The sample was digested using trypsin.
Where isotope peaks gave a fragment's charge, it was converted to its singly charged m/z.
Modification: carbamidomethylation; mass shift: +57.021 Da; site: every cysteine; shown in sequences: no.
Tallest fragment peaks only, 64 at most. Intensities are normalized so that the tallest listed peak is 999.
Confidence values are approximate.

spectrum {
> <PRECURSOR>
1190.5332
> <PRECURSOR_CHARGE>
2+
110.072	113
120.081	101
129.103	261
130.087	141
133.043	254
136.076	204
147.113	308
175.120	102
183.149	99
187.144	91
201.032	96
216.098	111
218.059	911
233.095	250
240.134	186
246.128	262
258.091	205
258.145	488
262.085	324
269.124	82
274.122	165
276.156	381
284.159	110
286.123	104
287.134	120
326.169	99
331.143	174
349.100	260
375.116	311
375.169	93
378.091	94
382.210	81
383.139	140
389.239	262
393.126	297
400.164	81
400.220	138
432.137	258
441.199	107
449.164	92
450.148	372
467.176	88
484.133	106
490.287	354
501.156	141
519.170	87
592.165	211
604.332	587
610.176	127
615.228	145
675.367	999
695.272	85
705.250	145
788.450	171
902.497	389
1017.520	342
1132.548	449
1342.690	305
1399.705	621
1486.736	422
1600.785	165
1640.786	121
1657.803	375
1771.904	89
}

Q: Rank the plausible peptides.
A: GCMTCIGNSGPIDDNIANTIEK
Est. probability: 99%

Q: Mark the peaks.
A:
147.113,y1
276.156,y2
389.239,y3
490.287,y4
604.332,y5
675.367,y6
788.450,y7
902.497,y8
1017.520,y9
1132.548,y10
1342.690,y12
1399.705,y13
1486.736,y14
1600.785,y15
1657.803,y16
218.059,b2
349.100,b3
450.148,b4
610.176,b5
129.103,y1-H2O
130.087,y1-NH3
258.145,y2-H2O
1640.786,y16-NH3
432.137,b4-H2O
592.165,b5-H2O
705.250,b6-H2O
216.098,internal NT
233.095,internal MT
246.128,internal CI-CO
262.085,internal TC
269.124,internal ANT-H2O
274.122,internal CI
287.134,internal ANT
326.169,internal PID
331.143,internal CIG
375.116,internal CMT-H2O
375.169,internal TCI
393.126,internal CMT
400.220,internal IANT
441.199,internal PIDD
133.043,immonium C(cam)